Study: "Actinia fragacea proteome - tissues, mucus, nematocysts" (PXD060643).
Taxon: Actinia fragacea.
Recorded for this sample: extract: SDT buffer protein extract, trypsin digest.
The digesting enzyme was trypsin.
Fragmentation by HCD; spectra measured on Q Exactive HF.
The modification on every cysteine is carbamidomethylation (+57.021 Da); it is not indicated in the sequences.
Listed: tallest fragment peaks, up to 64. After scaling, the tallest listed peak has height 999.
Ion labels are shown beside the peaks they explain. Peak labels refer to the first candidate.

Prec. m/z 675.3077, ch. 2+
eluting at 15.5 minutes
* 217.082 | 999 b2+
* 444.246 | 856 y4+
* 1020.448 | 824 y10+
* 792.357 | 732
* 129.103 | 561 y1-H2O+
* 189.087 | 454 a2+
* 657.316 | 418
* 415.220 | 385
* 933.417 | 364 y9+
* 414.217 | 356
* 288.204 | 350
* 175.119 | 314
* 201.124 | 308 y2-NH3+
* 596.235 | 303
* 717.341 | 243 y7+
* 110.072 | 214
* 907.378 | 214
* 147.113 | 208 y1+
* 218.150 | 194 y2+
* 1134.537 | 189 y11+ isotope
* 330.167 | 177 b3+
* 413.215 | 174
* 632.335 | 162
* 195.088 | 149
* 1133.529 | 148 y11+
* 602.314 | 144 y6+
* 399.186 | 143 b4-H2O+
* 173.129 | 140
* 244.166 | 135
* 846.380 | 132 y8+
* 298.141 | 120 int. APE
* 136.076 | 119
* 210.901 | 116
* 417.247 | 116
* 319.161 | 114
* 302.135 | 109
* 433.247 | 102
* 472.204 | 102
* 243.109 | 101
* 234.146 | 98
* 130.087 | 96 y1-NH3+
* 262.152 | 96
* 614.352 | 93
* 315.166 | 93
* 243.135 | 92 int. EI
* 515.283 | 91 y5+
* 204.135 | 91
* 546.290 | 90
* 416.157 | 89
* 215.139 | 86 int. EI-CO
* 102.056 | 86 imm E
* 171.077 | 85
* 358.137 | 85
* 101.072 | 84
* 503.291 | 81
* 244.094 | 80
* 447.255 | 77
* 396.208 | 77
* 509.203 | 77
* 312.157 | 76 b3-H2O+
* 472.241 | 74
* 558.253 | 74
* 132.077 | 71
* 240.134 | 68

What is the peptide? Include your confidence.
1. SEISSEDSAPEAK (very high)

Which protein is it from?
DNA polymerase epsilon subunit 3 (LOC116304953, A0A6P8IX46, Actinia tenebrosa), residues 111 to 123.

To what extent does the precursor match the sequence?
+1.1 ppm, based on a calculated m/z of 675.3070.

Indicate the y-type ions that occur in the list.
y1, y2, y4, y5, y6, y7, y8, y9, y10 and y11.

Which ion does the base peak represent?
The ion b2+ gives the peak at m/z 217.082; it corresponds to the first 2 residues (SE), charge 1+.